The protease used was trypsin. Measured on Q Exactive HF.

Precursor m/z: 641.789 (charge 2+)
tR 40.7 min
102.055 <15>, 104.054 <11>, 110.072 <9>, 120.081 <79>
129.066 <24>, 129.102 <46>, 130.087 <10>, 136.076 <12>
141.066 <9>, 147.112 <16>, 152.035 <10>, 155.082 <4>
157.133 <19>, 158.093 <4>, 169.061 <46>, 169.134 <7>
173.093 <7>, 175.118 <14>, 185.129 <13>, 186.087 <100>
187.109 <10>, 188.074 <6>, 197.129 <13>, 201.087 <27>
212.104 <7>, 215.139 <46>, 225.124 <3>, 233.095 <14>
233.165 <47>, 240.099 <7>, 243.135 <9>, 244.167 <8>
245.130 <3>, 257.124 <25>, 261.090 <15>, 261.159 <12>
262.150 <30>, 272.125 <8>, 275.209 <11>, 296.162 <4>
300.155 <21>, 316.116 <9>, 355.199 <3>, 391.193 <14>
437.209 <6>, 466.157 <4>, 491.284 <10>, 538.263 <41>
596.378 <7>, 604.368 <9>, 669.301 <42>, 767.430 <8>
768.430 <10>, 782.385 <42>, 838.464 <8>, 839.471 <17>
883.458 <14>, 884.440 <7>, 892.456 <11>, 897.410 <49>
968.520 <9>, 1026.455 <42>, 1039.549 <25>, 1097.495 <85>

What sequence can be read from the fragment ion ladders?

The precursor has m/z 641.789 and charge 2+, which gives a neutral mass of 1281.563 Da.

y ladder, starting at 19.018 for water plus a proton, read from the C-terminus:
y1 175.118: +156.100 = R
y2 262.150: +87.032 = S
y3 391.193: +129.043 = E
y4 538.263: +147.070 = F
y5 669.301: +131.038 = M
y6 782.385: +113.084 = L/I
y7 897.410: +115.025 = D
y8 1026.455: +129.045 = E
y9 1097.495: +71.040 = A
Whole peptide (MH+) minus the last y ion: 185.08 = a gap (could be A + N, or G + Q, in either order)

b series, reading in from the N-terminus, initial value a proton (1.007):
b2 186.087: +185.080 = a gap (could be A + N, or G + Q, in either order)
b3 257.124: +71.037 = A

Partial sequence: [185.080 Da]AEDLMFESR. I and L are not distinguished.

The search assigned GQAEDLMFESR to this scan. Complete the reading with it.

GQ accounts for the 185.080 gap (calc. 185.080).
Calculated mass 1281.566 Da; observed 1281.563 Da.

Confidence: 0.99
Fragment annotation: 102.06 (immonium E), 104.05 (immonium M), 120.08 (immonium F), 158.09 (a2), 169.06 (b2-NH3), 173.09 (internal AE-CO), 175.12 (y1), 186.09 (b2), 201.09 (internal AE), 240.10 (b3-NH3), 245.13 (internal LM), 257.12 (b3), 262.15 (y2), 391.19 (y3), 538.26 (y4), 669.30 (y5), 782.39 (y6), 897.41 (y7), 1026.46 (y8), 1097.50 (y9)
Probable co-eluting peptide: EIAEAYLGSSIK [z=2] - 147.11 (y1), 243.14 (b2), 491.28 (y5), 604.37 (y6), 767.43 (y7), 838.46 (y8)